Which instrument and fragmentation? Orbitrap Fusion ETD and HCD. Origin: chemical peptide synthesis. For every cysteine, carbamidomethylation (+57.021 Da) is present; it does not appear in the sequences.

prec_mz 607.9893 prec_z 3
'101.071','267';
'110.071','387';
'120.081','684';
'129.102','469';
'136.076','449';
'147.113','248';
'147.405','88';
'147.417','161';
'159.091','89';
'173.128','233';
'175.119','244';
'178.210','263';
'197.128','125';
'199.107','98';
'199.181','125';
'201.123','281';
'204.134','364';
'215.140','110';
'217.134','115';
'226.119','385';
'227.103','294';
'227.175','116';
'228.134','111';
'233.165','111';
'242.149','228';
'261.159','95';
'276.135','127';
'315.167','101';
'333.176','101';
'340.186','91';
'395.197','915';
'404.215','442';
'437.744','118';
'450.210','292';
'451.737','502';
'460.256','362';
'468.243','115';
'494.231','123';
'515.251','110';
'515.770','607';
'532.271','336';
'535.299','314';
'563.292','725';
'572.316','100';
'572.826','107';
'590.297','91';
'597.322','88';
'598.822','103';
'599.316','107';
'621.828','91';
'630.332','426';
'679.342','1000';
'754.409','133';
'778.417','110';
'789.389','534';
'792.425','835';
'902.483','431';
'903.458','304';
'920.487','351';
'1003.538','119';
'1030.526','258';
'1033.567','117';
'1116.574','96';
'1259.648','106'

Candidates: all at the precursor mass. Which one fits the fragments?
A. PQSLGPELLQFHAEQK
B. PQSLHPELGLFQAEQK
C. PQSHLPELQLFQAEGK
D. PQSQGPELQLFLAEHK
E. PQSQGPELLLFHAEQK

C

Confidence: 99%
Peak assignments:
y1	147.113
y2	204.134
y3	333.176
y4	404.215
y5	532.271
y6	679.342
y7	792.425
y8	920.487
y9	1033.567
y11	1259.648
y11^2+	630.332
b2	226.119
b4	450.210
b5	563.292
b7	789.389
b7^2+	395.197
b8	902.483
b8^2+	451.737
b9	1030.526
b9^2+	515.770
b10^2+	572.316
y1-H2O	129.102
y3-H2O	315.167
y5-NH3	515.251
y8-NH3	903.458
y11-NH3^2+	621.828
a5	535.299
PE-CO internal	199.107
PE internal	227.103
LF-CO internal	233.165
LQ internal	242.149
LF internal	261.159
FQ internal	276.135
LPE internal	340.186
LFQA internal	460.256
PELQ internal	468.243
imm Q	101.071
imm H	110.071
imm F	120.081
b10^2+ isotope	572.826